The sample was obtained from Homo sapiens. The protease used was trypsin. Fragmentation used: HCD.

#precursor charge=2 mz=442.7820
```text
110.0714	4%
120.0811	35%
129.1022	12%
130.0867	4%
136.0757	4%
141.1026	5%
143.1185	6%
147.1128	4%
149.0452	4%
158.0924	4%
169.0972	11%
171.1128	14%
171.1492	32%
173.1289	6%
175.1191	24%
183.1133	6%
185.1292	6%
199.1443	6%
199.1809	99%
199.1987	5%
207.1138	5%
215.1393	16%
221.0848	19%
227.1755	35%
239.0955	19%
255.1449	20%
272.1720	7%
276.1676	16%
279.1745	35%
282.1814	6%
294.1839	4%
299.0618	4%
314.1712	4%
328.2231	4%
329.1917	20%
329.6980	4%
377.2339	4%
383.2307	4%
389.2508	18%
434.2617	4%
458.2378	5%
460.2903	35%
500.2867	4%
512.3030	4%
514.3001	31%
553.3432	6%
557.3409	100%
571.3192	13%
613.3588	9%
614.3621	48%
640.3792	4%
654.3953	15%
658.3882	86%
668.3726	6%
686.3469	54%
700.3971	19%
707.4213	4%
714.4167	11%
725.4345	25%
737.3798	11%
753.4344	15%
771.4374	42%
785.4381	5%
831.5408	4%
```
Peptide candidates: {"IITPAITR": 0.99}
Modified residues: none
Share of listed intensity explained: 47%
Cleavages seen: 6 of 7
Neutral mass: 883.549 Da
Peaks accounted for:
```text
110.0714	4% "unknown"
120.0811	35% "unknown"
129.1022	12% "unknown"
130.0867	4% "unknown"
136.0757	4% "unknown"
141.1026	5% "int PA-CO"
143.1185	6% "unknown"
147.1128	4% "unknown"
149.0452	4% "unknown"
158.0924	4% "y1-NH3"
169.0972	11% "int PA"
171.1128	14% "unknown"
171.1492	32% "unknown"
173.1289	6% "unknown"
175.1191	24% "y1"
183.1133	6% "unknown"
185.1292	6% "int AI"
199.1443	6% "unknown"
199.1809	99% "a2"
199.1987	5% "unknown"
207.1138	5% "unknown"
215.1393	16% "int IT"
221.0848	19% "unknown"
227.1755	35% "b2"
239.0955	19% "unknown"
255.1449	20% "unknown"
272.1720	7% "unknown"
276.1676	16% "y2"
279.1745	35% "y5^2"
282.1814	6% "int PAI"
294.1839	4% "unknown"
299.0618	4% "unknown"
314.1712	4% "unknown"
328.2231	4% "b3"
329.1917	20% "unknown"
329.6980	4% "y6^2"
377.2339	4% "y7-H2O^2"
383.2307	4% "int ITPA"
389.2508	18% "y3"
434.2617	4% "unknown"
458.2378	5% "unknown"
460.2903	35% "y4"
500.2867	4% "unknown"
512.3030	4% "unknown"
514.3001	31% "unknown"
553.3432	6% "unknown"
557.3409	100% "y5"
571.3192	13% "unknown"
613.3588	9% "unknown"
614.3621	48% "unknown"
640.3792	4% "y6-H2O"
654.3953	15% "unknown"
658.3882	86% "y6"
668.3726	6% "unknown"
686.3469	54% "unknown"
700.3971	19% "unknown"
707.4213	4% "unknown"
714.4167	11% "unknown"
725.4345	25% "unknown"
737.3798	11% "unknown"
753.4344	15% "unknown"
771.4374	42% "unknown"
785.4381	5% "unknown"
831.5408	4% "unknown"
```